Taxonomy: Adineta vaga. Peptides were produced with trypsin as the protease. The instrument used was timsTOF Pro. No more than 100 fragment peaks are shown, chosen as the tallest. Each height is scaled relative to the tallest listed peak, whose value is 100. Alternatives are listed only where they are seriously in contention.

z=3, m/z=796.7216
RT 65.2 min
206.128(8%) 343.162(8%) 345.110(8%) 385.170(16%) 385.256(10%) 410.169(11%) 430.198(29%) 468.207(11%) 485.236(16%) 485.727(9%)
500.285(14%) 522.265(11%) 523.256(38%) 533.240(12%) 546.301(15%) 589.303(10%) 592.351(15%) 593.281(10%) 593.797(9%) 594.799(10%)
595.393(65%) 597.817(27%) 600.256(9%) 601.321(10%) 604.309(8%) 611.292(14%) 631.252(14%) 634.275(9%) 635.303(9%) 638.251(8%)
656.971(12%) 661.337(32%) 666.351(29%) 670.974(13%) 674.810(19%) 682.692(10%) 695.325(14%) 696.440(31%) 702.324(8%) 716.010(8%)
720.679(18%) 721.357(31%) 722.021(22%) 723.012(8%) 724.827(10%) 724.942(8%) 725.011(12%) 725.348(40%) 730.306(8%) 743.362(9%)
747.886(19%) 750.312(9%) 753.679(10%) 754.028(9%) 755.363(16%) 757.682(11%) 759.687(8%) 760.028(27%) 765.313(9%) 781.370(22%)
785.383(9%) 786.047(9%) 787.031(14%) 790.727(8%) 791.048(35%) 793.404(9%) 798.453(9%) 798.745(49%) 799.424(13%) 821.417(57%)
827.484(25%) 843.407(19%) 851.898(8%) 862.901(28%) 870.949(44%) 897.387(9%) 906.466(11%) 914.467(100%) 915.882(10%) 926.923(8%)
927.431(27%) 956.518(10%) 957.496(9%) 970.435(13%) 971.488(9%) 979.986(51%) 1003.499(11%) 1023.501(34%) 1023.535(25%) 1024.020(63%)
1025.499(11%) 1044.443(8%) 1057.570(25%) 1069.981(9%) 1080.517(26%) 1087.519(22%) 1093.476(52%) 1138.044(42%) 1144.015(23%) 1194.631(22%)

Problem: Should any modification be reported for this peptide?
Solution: No modification to report.

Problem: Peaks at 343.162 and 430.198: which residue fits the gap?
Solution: Peak-to-peak difference 87.036; matches serine (S), residue mass 87.032.

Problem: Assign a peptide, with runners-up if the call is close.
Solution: LDNSMSVFYHHTEMTPLLPR
Conf.: near certain, 99%

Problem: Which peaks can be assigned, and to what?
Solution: y3+ = 385.256, y5+ = 595.393, y6+ = 696.440, y7+ = 827.484, y8+ = 956.518, y9+ = 1057.570, y10+ = 1194.631, y10++ = 597.817, y11++ = 666.351, y12++ = 747.886, y13++ = 821.417, y14++ = 870.949, y15++ = 914.467, y16++ = 979.986, y17++ = 1023.501, y18++ = 1080.517, y19++ = 1138.044, b3+ = 343.162, b4+ = 430.198, b15++ = 897.387, y10-NH3++ = 589.303, b7-NH3+ = 730.306, prec-H2O+++ = 790.727, prec-NH3+++ = 791.048

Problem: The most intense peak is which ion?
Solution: The annotation at m/z 914.467 is y15++, which stands for the last 15 residues (SVFYHHTEMTPLLPR), charge 2+.

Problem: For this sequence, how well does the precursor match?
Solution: That is an error of +1.1 ppm, since the calculated m/z is 796.7207.

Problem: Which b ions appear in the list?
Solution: b3, b4 and b15.

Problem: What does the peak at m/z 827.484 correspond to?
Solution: At m/z 827.484 the ion is y7+, which denotes the last 7 residues (MTPLLPR), charge 1+.